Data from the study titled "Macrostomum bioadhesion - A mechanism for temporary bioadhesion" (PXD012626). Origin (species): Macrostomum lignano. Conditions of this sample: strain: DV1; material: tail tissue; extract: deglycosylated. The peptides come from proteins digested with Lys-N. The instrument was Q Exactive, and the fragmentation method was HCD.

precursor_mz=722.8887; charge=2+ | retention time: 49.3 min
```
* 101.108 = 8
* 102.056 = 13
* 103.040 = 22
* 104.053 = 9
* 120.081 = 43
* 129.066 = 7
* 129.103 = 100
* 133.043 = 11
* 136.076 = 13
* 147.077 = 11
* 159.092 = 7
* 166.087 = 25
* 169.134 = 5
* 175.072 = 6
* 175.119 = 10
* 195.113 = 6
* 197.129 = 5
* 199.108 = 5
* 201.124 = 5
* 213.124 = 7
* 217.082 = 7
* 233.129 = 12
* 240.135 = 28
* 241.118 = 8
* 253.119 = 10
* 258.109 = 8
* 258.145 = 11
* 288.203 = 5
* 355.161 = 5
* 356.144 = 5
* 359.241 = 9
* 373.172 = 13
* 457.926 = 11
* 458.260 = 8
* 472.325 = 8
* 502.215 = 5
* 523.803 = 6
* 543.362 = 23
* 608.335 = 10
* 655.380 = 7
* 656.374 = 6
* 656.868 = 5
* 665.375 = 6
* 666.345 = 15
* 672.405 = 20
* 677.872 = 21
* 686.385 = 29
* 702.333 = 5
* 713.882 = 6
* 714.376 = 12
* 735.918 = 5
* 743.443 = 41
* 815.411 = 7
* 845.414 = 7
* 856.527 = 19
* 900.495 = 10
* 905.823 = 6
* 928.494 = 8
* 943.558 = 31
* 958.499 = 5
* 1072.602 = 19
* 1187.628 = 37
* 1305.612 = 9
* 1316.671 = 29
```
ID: KEDESLAEALARL
Est. probability: 99%
Monoisotopic mass: 1443.7569 Da; Precursor error: +4.1 ppm; Cleavages seen: 11 of 12; Precursor neutral mass: 1443.763 Da; Stretches of unproven order: R12-L13
Peaks accounted for: 101.108 a1+; 102.056 imm. E; 201.124 int SL; 217.082 int ES; 240.135 b2-H2O+; 241.118 b2-NH3+; 258.145 b2+; 288.203 y2+; 355.161 b3-H2O+; 356.144 b3-NH3+; 359.241 y3+; 373.172 b3+; 472.325 y4+; 502.215 b4+; 543.362 y5+; 655.380 y6-NH3+; 672.405 y6+; 702.333 b6+; 713.882 p-H2O++; 714.376 p-NH3++; 743.443 y7+; 856.527 y8+; 943.558 y9+; 1072.602 y10+; 1187.628 y11+; 1316.671 y12+